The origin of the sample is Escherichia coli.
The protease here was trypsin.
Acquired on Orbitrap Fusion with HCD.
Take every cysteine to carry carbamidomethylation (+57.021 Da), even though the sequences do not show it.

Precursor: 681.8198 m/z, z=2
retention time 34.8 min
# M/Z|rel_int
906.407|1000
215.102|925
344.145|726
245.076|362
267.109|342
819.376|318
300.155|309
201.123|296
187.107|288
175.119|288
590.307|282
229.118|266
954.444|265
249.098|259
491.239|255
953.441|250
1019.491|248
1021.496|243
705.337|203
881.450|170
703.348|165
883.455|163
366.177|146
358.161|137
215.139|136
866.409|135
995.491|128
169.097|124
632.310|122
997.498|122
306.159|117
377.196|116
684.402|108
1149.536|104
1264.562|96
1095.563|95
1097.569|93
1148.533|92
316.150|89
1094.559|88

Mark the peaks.
175.119 -> y1 +R | 306.159 -> y2 +M | 377.196 -> y3 +A | 491.239 -> y4 +N | 590.307 -> y5 +V | 705.337 -> y6 +D | 819.376 -> y7 +N | 906.407 -> y8 +S | 1019.491 -> y9 +L | 1148.533 -> y10 +Q(+0.98) | 215.102 -> b2 +VD | 344.145 -> b3 +Q(+0.98) | 187.107 -> a2 | 316.150 -> a3 | 201.123 -> internal-LS | 245.076 -> internal-DQ(+0.98) | 358.161 -> internal-DQ(+0.98)L | 1149.536 -> y10 isotope

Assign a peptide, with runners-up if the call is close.
- VDQ(+0.98)LSNDVNAMR [secure, 99%]

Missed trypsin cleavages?
No site was missed.

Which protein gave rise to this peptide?
Major outer membrane lipoprotein Lpp (lpp, P69778), residues 41 to 52.

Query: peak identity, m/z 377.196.
Peak m/z 377.196 -> y3: the last 3 residues (AMR), charge 1+.

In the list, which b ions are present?
b2 and b3.